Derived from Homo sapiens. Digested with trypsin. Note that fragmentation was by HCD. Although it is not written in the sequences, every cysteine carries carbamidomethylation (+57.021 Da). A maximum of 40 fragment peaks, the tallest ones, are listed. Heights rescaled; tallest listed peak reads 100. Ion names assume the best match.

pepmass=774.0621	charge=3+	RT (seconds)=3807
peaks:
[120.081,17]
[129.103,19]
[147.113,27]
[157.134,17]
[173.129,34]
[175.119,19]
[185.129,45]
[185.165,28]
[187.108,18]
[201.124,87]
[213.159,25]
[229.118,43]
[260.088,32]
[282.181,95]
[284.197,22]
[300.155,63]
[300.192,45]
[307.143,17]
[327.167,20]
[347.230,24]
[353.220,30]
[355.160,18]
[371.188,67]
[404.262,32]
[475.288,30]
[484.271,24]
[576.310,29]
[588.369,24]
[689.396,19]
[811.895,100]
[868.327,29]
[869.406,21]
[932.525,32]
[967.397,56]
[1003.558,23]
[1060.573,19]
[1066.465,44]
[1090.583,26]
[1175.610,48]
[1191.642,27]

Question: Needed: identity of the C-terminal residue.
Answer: Arginine, written R.

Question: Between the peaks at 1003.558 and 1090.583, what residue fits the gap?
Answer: Between the peaks lies a gap of 87.025, matching serine (S), for which the residue mass is 87.032.

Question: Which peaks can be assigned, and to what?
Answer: 175.12 = y1 +R | 404.26 = y3 +KT | 576.31 = y5 +GD | 689.40 = y6 +L | 1003.56 = y10 | 1090.58 = y11 +S | 1191.64 = y12 +T | 811.90 = y16²⁺ | 869.41 = y17²⁺ +D | 201.12 = b2 +LS | 300.19 = b3 +V | 282.18 = b3-H2O | 173.13 = a2 | 284.20 = int VLA

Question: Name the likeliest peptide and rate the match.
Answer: LSVLAVDPSSCTSGGSLLGDKTR - almost certain

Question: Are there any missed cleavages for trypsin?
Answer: 1 found, after K21.

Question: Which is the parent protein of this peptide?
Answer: Methylmalonic aciduria type A protein, mitochondrial (MMAA, Q8IVH4), residues 174 to 196.

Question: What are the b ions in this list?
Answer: b2 and b3.

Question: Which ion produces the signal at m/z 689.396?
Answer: The annotation at m/z 689.396 is y6, which stands for the last 6 residues (LGDKTR), charge 1+.